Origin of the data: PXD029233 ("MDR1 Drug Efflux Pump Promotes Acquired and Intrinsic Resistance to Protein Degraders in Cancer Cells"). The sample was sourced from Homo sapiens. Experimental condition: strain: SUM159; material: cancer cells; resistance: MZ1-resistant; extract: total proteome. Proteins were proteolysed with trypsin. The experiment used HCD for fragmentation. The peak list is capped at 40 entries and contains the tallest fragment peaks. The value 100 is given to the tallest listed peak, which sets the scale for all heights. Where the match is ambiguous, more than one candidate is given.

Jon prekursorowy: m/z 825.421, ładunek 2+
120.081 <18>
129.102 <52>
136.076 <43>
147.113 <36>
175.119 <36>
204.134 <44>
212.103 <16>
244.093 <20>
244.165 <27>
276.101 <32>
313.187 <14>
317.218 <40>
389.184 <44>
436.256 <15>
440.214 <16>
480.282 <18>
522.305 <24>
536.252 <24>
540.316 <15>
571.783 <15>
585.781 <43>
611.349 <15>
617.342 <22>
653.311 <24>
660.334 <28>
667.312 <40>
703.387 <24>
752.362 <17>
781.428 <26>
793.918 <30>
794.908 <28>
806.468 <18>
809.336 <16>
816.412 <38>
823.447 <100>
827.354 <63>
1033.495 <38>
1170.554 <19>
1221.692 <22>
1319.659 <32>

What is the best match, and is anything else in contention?
EDQIYRIDHYLGK, 98%

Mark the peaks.
147.11: y1 +K | 204.13: y2 +G | 317.22: y3 +L | 480.28: y4 +Y | 617.34: y5 +H | 703.39: y11^2 | 1033.50: b8 | 1170.55: b9 +H | 585.78: b9^2 | 667.31: b10^2 +Y | 752.36: b12^2 +LG | 129.10: y1-H2O | 816.41: precursor-H2O^2 | 136.08: imm(Y)

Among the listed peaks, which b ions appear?
b8, b9, b10 and b12.

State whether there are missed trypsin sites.
Number missed: 1, directly after R6.

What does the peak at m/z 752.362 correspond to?
mz=752.362; ion=b12^2; description=the first 12 residues (EDQIYRIDHYLG), charge 2+

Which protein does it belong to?
Glucose-6-phosphate 1-dehydrogenase (G6PD, P11413), residues 193 to 205.